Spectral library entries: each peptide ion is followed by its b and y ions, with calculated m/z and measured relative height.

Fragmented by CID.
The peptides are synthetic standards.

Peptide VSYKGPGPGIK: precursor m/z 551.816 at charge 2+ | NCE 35
187.108 2 b2
260.197 1 y2
268.147 1 b5++
313.187 1 y7++
317.218 1 y3
345.184 1 b7++
350.171 2 b3
377.235 11 y8++
414.271 5 y4
422.222 3 b9++
458.766 60 y9++
471.293 4 y5
478.266 8 b4
502.282 73 y10++
535.287 9 b5
568.345 18 y6
625.367 100 y7
632.340 1 b6
689.362 2 b7
753.462 29 y8
786.414 1 b8
843.436 3 b9
916.525 17 y9
956.520 12 b10
1003.557 4 y10

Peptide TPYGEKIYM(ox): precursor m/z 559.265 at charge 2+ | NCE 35
166.053 18 y1
199.108 11 b2
329.117 37 y2
350.173 4 y5++
362.171 23 b3
395.211 1 b7++
419.193 10 b4
442.201 7 y3
460.215 80 y7++
476.742 20 b8++
508.742 100 y8++
548.235 9 b5
570.296 17 y4
676.330 8 b6
699.338 22 y5
756.360 83 y6
789.414 28 b7
919.423 63 y7
952.477 58 b8
1016.476 2 y8

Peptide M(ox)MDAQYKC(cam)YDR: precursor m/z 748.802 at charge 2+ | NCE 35
279.083 17 b2
290.146 5 y2
394.110 34 b3
453.209 24 y3
465.147 18 b4
516.732 5 y7++
552.251 68 y8++
593.206 12 b5
604.233 1 b9++
613.240 100 y4
661.746 7 b10++
675.284 27 y10++
741.335 57 y5
756.269 10 b6
884.364 9 b7
904.398 81 y6
1032.457 59 y7
1044.395 12 b8
1103.494 68 y8
1207.458 4 b9
1218.521 33 y9
1322.485 43 b10
1349.561 2 y10

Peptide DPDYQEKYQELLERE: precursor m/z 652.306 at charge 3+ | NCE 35
213.087 7 b2
217.106 1 y3++
273.648 2 y4++
304.162 13 y2
328.114 30 b3
330.190 3 y5++
394.711 2 y6++
433.204 56 y3
458.740 7 y7++
491.177 28 b4
520.222 9 b8++
540.272 12 y8++
546.288 100 y4
584.251 32 b9++
604.320 23 y9++
619.236 23 b5
659.372 56 y5
668.841 39 y10++
705.315 77 b11++
732.870 80 y11++
748.278 24 b6
761.857 38 b12++
788.415 67 y6
814.402 83 y12++
826.378 10 b13++
871.915 78 y13++
876.373 12 b7
904.429 41 b14++
916.473 12 y7
1039.437 12 b8
1079.537 5 y8
1167.495 4 b9
1207.632 1 y9
1296.538 6 b10
1336.674 1 y10
1409.622 1 b11

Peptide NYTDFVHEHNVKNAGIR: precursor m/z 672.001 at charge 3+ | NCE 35
278.114 6 b2
288.203 1 y2
329.703 1 y6++
345.224 1 y3
379.161 2 b3
379.238 2 y7++
416.262 1 y4
436.259 3 y8++
439.196 1 b7++
494.188 1 b4
503.717 1 b8++
504.789 6 y9++
530.305 5 y5
569.310 7 y10++
572.246 2 b9++
629.268 6 b10++
637.839 26 y11++
641.257 3 b5
658.399 5 y6
678.802 1 b11++
687.373 9 y12++
740.325 1 b6
742.849 1 b12++
757.468 3 y7
760.908 19 y13++
799.871 1 b13++
818.421 30 y14++
835.390 1 b14++
863.900 1 b15++
868.945 100 y15++
871.511 2 y8
877.384 2 b7
920.442 3 b16++
1006.427 2 b8
1008.570 2 y9
1137.612 1 y10
1143.485 1 b9
1257.528 1 b10
1274.671 1 y11
1356.597 1 b11
1484.692 1 b12
1598.735 1 b13

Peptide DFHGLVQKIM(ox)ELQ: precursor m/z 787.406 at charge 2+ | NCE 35
260.160 3 y2
263.103 1 b2
335.171 1 b6++
389.203 2 y3
389.212 2 y6++
399.201 1 b7++
400.162 7 b3
453.242 1 y7++
457.183 4 b4
463.248 1 b8++
519.790 2 b9++
536.238 4 y4
559.318 1 y9++
570.267 20 b5
593.308 5 b10++
649.323 12 y5
656.358 15 y11++
657.829 20 b11++
669.336 36 b6
714.371 100 b12++
729.892 11 y12++
777.417 9 y6
797.394 24 b7
905.476 11 y7
925.489 8 b8
1004.544 10 y8
1038.573 10 b9
1117.629 3 y9
1174.650 10 y10
1185.609 9 b10
1311.709 1 y11
1314.651 5 b11
1427.735 9 b12

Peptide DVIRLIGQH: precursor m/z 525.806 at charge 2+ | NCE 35
156.077 22 y1
215.103 4 b2
284.135 1 y2
284.166 1 y5++
299.190 1 b5++
328.187 1 b3
341.157 35 y3
355.732 1 b6++
362.217 3 y6++
384.242 1 b7++
418.759 16 y7++
448.272 1 b8++
454.241 10 y4
468.293 35 y8++
484.288 9 b4
567.325 7 y5
597.372 12 b5
710.456 63 b6
723.426 8 y6
767.477 14 b7
836.510 8 y7
895.536 100 b8

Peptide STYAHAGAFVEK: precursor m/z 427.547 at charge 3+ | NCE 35
147.113 1 y1
188.116 1 y3++
189.087 8 b2
261.650 1 y4++
276.155 1 y2
280.627 1 b5++
297.168 1 y5++
316.145 1 b6++
344.656 1 b7++
352.150 1 b3
361.198 2 y7++
375.224 1 y3
380.175 1 b8++
429.727 1 y8++
453.709 1 b9++
465.246 6 y9++
503.243 1 b10++
522.292 1 y4
546.777 100 y10++
560.246 1 b5
567.764 2 b11++
593.329 1 y5
597.301 3 y11++
631.283 1 b6
650.351 2 y6
688.305 1 b7
721.388 2 y7
759.342 1 b8
858.447 1 y8
906.410 1 b9
929.484 1 y9
1005.479 1 b10

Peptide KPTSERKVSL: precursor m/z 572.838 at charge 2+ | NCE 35
219.134 4 y2
226.155 15 b2
318.202 2 y3
350.193 1 b6++
409.740 4 y7++
446.297 10 y4
460.264 13 y8++
463.775 14 b8++
507.291 14 b9++
508.790 100 y9++
543.277 19 b5
602.398 13 y5
699.378 3 b6
731.441 2 y6
818.473 12 y7
827.473 3 b7
919.521 25 y8
926.542 2 b8
1016.573 40 y9

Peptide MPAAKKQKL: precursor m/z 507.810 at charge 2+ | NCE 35
229.101 1 b2
260.197 2 y2
300.138 4 b3
371.175 3 b4
378.215 1 b7++
388.255 2 y3
393.763 16 y7++
442.263 100 b8++
442.290 100 y8++
499.270 62 b5
516.350 4 y4
627.365 3 b6
644.445 4 y5
715.482 5 y6
755.423 1 b7
786.520 12 y7
883.518 8 b8
883.572 8 y8

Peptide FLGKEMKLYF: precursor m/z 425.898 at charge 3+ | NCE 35
166.086 14 y1
261.160 25 b2
288.163 2 b5++
318.181 1 b3
329.150 3 y2
351.188 1 y5++
353.683 1 b6++
417.731 9 b7++
442.234 1 y3
446.276 1 b4
474.273 1 b8++
479.757 1 y7++
508.268 100 y8++
555.804 12 b9++
564.810 40 y9++
570.329 2 y4
575.319 7 b5
701.369 1 y5
706.359 1 b6
830.412 3 y6
834.454 1 b7
947.538 1 b8

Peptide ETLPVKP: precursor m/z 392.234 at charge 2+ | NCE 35
116.071 5 y1
220.647 17 y4++
231.098 2 b2
244.166 24 y2
277.189 4 y5++
334.703 1 b6++
343.234 8 y3
344.182 4 b3
440.287 100 y4
441.234 25 b4
540.303 1 b5
553.371 5 y5
654.419 1 y6
668.398 4 b6